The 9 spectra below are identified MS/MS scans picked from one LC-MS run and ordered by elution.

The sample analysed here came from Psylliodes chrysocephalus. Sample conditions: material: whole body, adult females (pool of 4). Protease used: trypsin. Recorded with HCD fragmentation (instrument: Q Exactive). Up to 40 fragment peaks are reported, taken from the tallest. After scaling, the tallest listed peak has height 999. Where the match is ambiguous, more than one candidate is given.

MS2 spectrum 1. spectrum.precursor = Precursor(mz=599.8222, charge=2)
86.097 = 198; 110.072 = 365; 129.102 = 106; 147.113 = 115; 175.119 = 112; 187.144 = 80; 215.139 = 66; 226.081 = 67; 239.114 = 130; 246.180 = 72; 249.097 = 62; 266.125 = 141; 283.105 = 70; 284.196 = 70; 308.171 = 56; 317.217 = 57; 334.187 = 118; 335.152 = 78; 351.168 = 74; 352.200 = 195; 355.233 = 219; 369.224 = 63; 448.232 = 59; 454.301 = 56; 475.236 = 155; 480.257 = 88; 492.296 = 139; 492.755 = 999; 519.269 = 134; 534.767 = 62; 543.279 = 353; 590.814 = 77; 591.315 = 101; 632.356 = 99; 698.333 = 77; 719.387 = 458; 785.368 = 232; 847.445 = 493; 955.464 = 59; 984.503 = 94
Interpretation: ITHQSLAIC(cam)R (prob. 99%)
Bond coverage: 9 of 9
Fragment assignments: y1 175.119; y2 335.152; y3 448.232; y4 519.269; y5 632.356; y6 719.387; y7 847.445; y8 984.503; y8 2+ 492.755; y9 2+ 543.279; b2 215.139; b3 352.200; b4 480.257; y5-NH3 2+ 308.171; y9-NH3 2+ 534.767; b3-H2O 334.187; a2 187.144; precursor-H2O 2+ 590.814; precursor-NH3 2+ 591.315; TH internal 239.114; HQ internal 266.125; Imm-L/I 86.097; Imm-H 110.072

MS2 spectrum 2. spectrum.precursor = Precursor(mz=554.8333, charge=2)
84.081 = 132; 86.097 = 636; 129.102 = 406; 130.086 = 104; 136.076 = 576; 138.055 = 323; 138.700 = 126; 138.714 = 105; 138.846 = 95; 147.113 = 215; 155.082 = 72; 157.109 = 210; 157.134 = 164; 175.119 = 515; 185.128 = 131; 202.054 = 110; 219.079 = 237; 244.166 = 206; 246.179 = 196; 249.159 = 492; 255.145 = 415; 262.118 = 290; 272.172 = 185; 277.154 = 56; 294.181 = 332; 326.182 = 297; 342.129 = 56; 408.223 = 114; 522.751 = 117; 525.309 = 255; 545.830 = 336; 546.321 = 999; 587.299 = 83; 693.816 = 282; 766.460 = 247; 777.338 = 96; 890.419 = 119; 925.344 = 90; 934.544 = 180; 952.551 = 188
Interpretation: RPSQLALPAR (prob. 90%)
Bond coverage: 3 of 9
Fragment assignments: y1 175.119; y9 952.551; b7 766.460; b9 934.544; y1-H2O 157.109; y3-NH3 326.182; precursor-H2O 2+ 545.830; precursor-NH3 2+ 546.321; Imm-L/I 86.097

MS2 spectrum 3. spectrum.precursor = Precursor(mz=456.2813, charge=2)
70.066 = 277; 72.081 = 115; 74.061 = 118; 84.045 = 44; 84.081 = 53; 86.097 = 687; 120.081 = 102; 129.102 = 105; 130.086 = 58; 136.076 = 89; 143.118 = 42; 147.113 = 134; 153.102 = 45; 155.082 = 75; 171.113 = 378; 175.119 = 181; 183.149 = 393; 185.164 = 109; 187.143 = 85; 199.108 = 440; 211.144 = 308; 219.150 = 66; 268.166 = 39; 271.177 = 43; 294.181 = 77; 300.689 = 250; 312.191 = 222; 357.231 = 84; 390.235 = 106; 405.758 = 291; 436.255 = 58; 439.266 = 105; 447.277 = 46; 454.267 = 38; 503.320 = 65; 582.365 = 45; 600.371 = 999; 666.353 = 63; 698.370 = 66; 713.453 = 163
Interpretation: TPLPIGSVK (prob. 99%)
Bond coverage: 6 of 8
Fragment assignments: y1 147.113; y4 390.235; y5 503.320; y6 600.371; y6 2+ 300.689; y7 713.453; y7 2+ 357.231; y8 2+ 405.758; b2 199.108; b3 312.191; y1-H2O 129.102; y1-NH3 130.086; y6-H2O 582.365; b3-H2O 294.181; a1 74.061; a2 171.113; precursor-H2O 2+ 447.277; PL-CO internal 183.149; PL internal 211.144; PIG internal 268.166; PIGSV internal 454.267; Imm-P 70.066; Imm-V 72.081; Imm-K-NH3 84.081; Imm-L/I 86.097

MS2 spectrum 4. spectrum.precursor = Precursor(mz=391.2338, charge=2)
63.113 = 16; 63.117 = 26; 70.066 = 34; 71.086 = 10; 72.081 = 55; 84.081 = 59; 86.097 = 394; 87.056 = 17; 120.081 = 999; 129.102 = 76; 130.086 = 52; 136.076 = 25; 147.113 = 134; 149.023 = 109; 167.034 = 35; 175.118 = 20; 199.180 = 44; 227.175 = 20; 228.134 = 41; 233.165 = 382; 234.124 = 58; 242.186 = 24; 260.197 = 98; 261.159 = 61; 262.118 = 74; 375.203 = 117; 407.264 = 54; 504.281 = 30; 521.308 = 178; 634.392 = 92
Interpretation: FLLFGGK (prob. 90%)
Bond coverage: 4 of 6
Fragment assignments: y1 147.113; y6 634.392; b2 261.159; b4 521.308; y1-H2O 129.102; y1-NH3 130.086; y5-NH3 504.281; a2 233.165; LL-CO internal 199.180; LL internal 227.175; FGG internal 262.118; LFGG internal 375.203; Imm-K-NH3 84.081; Imm-L/I 86.097; Imm-F 120.081

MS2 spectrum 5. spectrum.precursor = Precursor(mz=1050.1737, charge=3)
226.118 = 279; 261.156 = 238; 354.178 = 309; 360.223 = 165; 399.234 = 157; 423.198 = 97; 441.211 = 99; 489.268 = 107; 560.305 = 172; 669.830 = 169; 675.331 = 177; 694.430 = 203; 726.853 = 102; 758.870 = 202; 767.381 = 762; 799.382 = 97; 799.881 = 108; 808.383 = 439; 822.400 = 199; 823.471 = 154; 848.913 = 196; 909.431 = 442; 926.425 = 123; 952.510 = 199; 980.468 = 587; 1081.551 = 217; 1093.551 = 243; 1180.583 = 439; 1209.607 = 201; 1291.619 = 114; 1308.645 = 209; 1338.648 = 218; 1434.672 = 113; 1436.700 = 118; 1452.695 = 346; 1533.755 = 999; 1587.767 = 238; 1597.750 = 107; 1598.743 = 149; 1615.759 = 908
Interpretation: EIRPVVEEEQENYPQQSLASFDAEVNK (prob. 99%)
Bond coverage: 21 of 26
Fragment assignments: y2 261.156; y3 360.223; y4 489.268; y5 560.305; y6 675.331; y7 822.400; y8 909.431; y9 980.468; y10 1093.551; y11 1180.583; y12 1308.645; y13 1436.700; y14 1533.755; y14 2+ 767.381; y15 2+ 848.913; b3 399.234; b6 694.430; b7 823.471; b8 952.510; b9 1081.551; b10 1209.607; b11 1338.648; b11 2+ 669.830; b12 1452.695; b12 2+ 726.853; b13 1615.759; b13 2+ 808.383; y12-NH3 1291.619; y14-NH3 2+ 758.870; b13-H2O 1597.750; b13-NH3 1598.743; b13-H2O 2+ 799.382; a13 1587.767; PQ internal 226.118; PQQ internal 354.178; PQQS internal 441.211; b13-H2O 2+ M+1 799.881

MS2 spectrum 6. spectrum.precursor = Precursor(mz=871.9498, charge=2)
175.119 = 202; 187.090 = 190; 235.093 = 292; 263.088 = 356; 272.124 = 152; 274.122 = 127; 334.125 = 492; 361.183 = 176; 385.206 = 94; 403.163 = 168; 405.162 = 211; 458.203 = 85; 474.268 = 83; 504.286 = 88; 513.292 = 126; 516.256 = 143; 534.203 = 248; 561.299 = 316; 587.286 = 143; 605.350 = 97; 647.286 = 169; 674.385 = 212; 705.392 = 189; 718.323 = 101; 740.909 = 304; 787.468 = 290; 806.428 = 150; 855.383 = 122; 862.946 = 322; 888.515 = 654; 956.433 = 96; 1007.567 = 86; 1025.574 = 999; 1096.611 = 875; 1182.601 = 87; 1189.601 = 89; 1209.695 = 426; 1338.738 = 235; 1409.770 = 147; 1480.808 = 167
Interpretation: MMAAELAHTLLSLGER (prob. 99%)
Bond coverage: 14 of 15
Fragment assignments: y1 175.119; y3 361.183; y4 474.268; y5 561.299; y6 674.385; y7 787.468; y8 888.515; y9 1025.574; y9 2+ 513.292; y10 1096.611; y11 1209.695; y11 2+ 605.350; y12 1338.738; y13 1409.770; y13 2+ 705.392; y14 1480.808; y14 2+ 740.909; y15 2+ 806.428; b2 263.088; b3 334.125; b4 405.162; b5 534.203; b6 647.286; b7 718.323; b8 855.383; b9 956.433; b11 1182.601; y9-H2O 1007.567; y9-H2O 2+ 504.286; a2 235.093; precursor-H2O 2+ 862.946; AAE internal 272.124; MAA internal 274.122; AAEL internal 385.206; MAAE internal 403.163

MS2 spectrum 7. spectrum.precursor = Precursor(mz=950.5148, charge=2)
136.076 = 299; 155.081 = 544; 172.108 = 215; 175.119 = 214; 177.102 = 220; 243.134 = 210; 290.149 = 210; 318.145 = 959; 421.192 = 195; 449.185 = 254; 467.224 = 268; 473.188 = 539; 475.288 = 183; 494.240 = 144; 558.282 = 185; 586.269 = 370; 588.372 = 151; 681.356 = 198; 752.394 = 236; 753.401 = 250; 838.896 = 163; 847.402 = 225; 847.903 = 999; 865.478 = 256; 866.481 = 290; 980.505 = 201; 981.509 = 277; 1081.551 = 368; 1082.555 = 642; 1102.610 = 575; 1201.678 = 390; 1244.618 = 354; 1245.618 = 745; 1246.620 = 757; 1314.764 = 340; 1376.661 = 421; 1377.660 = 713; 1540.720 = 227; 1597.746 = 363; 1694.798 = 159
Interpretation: IEDDILVTENGIINLTK (prob. 90%)
Bond coverage: 7 of 16
Fragment assignments: y4 475.288; y5 588.372; y10 1102.610; y11 1201.678; y12 1314.764; b2 243.134; b4 473.188; b5 586.269
Probable second peptide in the scan: GFPGYMYTDLATIYER (2+, m/z 948.95): y1 175.119; y3 467.224; y5 681.356; y6 752.394; y7 865.478; y8 980.505; y9 1081.551; y10 1244.618

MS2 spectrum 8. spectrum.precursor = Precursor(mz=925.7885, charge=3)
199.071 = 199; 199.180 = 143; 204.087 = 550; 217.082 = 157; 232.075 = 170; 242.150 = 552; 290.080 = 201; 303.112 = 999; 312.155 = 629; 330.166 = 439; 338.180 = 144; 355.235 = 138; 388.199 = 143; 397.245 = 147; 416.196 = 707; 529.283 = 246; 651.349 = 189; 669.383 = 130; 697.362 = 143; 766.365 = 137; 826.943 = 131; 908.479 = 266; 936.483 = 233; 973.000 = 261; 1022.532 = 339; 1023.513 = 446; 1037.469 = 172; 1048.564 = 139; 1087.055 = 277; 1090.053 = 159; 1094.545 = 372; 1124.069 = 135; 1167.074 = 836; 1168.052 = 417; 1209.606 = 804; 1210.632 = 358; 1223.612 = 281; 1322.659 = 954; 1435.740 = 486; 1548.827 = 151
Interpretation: ESLIC(cam)EVEYWEKPWEHSSLIIK (prob. 90%)
Bond coverage: 9 of 21
Fragment assignments: y11 2+ 669.383; y13 2+ 826.943; y14 2+ 908.479; y15 2+ 973.000; y16 2+ 1022.532; y17 2+ 1087.055; y18 2+ 1167.074; y19 2+ 1223.612; b2 217.082; b3 330.166; b2-H2O 199.071; b3-H2O 312.155

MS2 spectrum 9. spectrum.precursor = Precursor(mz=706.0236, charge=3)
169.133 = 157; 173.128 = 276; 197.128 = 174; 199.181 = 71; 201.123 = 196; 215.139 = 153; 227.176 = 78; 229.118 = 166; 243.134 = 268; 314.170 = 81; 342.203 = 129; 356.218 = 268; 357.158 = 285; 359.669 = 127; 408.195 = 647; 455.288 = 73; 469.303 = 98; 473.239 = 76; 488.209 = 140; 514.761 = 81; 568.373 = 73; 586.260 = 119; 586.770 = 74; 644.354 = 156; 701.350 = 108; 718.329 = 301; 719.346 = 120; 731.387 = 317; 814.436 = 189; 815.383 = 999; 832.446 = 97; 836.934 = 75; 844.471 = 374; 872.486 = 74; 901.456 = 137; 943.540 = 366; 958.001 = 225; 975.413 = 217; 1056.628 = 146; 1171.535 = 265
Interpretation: VELFETIIPVC(cam)PPAC(cam)GSAR (prob. 90%)
Bond coverage: 7 of 18
Fragment assignments: y7 718.329; y7 2+ 359.669; y8 815.383; y8 2+ 408.195; y9 975.413; y9 2+ 488.209; y11 1171.535; b2 229.118; b3 342.203; b7 832.446; b6-H2O 701.350; b7-H2O 814.436; a2 201.123; PV-CO internal 169.133; PV internal 197.128; II-CO internal 199.181; TI internal 215.139; II internal 227.176; EL internal 243.134; PVC(cam) internal 357.158